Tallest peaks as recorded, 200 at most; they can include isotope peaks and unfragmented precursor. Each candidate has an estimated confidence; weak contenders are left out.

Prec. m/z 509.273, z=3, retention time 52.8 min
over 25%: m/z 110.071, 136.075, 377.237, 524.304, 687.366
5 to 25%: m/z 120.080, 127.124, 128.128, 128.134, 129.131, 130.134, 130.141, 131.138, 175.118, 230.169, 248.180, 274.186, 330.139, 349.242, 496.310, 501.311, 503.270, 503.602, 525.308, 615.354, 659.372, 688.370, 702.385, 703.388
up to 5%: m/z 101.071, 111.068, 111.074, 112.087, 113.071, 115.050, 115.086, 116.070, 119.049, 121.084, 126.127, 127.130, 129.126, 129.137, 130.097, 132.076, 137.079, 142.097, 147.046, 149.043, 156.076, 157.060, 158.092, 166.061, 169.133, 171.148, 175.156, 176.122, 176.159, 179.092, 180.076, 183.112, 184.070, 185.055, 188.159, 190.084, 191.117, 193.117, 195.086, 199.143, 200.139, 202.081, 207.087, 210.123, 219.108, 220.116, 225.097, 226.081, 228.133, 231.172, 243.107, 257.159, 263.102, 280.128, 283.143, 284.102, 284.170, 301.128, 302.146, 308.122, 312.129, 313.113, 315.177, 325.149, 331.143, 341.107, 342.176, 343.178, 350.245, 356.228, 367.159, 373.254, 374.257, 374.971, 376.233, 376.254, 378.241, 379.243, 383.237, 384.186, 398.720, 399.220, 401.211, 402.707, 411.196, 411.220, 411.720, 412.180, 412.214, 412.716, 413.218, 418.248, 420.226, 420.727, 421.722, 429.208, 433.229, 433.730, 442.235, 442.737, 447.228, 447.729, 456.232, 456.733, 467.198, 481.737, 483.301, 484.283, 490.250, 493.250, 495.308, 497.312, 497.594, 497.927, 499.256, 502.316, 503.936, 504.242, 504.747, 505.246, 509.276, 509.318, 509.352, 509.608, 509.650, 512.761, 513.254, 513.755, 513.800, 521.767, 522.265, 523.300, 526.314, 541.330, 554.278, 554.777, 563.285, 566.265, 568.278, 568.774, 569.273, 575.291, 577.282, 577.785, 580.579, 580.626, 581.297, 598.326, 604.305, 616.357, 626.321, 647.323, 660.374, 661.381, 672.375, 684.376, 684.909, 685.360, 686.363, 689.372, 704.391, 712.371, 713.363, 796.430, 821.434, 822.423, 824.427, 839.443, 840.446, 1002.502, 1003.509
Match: [TMT6plex]-FFYHSNQVVR (prob. 99%)
Modified residues: a TMT 6/10/11-plex tag on the N-terminus
Formula: C69[13C]4H105N18[15N]O17
Cleavages seen: 9 of 9
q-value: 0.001
From protein: Acetyl-CoA carboxylase 1 (Acaca, Q5SWU9)
Residues: 1136-1145
Protein's organism: Mus musculus
Specificity: one end was not made by the enzyme
Residues whose order the peaks leave open: none
What each peak is: imm Q = 101.07, imm H = 110.07, imm H 13C = 111.07, imm R-NH3 = 112.09, imm F = 120.08, imm F 13C = 121.08, reporter ion = 126.13, reporter ion = 127.12, reporter ion = 127.13, reporter ion = 128.13, reporter ion = 128.13, reporter ion = 129.13, reporter ion = 129.13, reporter ion = 129.14, reporter ion = 130.13, reporter ion = 130.14, reporter ion = 131.14, imm Y = 136.08, imm Y 13C = 137.08, y1-NH3 = 158.09, internal-VV-CO = 171.15, y1 = 175.12, y1 13C = 176.12, internal-SN-H2O = 184.07, internal-VV = 199.14, internal-QV-CO = 200.14, internal-SN = 202.08, internal-HS-H2O = 207.09, internal-HS = 225.10, internal-QV = 228.13, tag ion = 230.17, tag ion 13C = 231.17, internal-NQ = 243.11, y2-NH3 = 257.16, y2 = 274.19, internal-YH = 301.13, internal-SNQ-H2O = 312.13, internal-SNQ = 330.14, internal-SNQ 13C = 331.14, internal-NQV = 342.18, internal-NQV 13C = 343.18, a1 = 349.24, a1 13C = 350.25, y3-NH3 = 356.23, y3 = 373.25, y3 13C = 374.26, b1 = 377.24, b1 13C = 378.24, b1 13C2 = 379.24, y7-H2O++ = 411.22, y7-H2O++ 13C = 411.72, b4++ = 412.72, b4++ 13C = 413.22, y7++ = 420.23, y7++ 13C = 420.73, internal-SNQV = 429.21, b5-H2O++ = 447.23, b5-H2O++ 13C = 447.73, b5++ = 456.23, b5++ 13C = 456.73, internal-HSNQ = 467.20, y4-H2O = 483.30, y4-NH3 = 484.28, a2 = 496.31, a2 13C = 497.31, y4 = 501.31, y4 13C = 502.32, prec-H2O+++ = 503.27, prec-H2O+++ 13C = 503.60, prec-H2O+++ 13C2 = 503.94, b6-H2O++ = 504.24, b6-H2O++ 13C = 504.75, b6-H2O++ 13C2 = 505.25, prec+++ = 509.28, prec+++ 13C = 509.61, b6++ = 513.25, b6++ 13C = 513.76, b2 = 524.30, b2 13C = 525.31, b2 13C2 = 526.31, b7-H2O++ = 568.28, b7-H2O++ 13C = 568.77, b7-H2O++ 13C2 = 569.27, y9++ = 575.29, b7++ = 577.28, b7++ 13C = 577.79, y5-NH3 = 598.33, y5 = 615.35, y5 13C = 616.36, a3 = 659.37, a3 13C = 660.37, a3 13C2 = 661.38, y6-H2O = 684.38, y6-NH3 = 685.36, b3 = 687.37, b3 13C = 688.37, b3 13C2 = 689.37, y6 = 702.39, y6 13C = 703.39, y6 13C2 = 704.39, a4 = 796.43, y7-H2O = 821.43, y7-NH3 = 822.42, b4 = 824.43, y7 = 839.44, y7 13C = 840.45, y8 = 1002.50, y8 13C = 1003.51

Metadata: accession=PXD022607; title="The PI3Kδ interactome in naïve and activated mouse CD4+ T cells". The specimen is from Mus musculus. The sample: material: CD4+ T cell blasts; extract: streptavidin affinity purification; mixed: p110δ-AviTag vs control pull-down, unstimulated vs TCR-stimulated. The proteins were cleaved with trypsin. Peptides were fragmented with HCD and the spectra were recorded on Q Exactive Plus.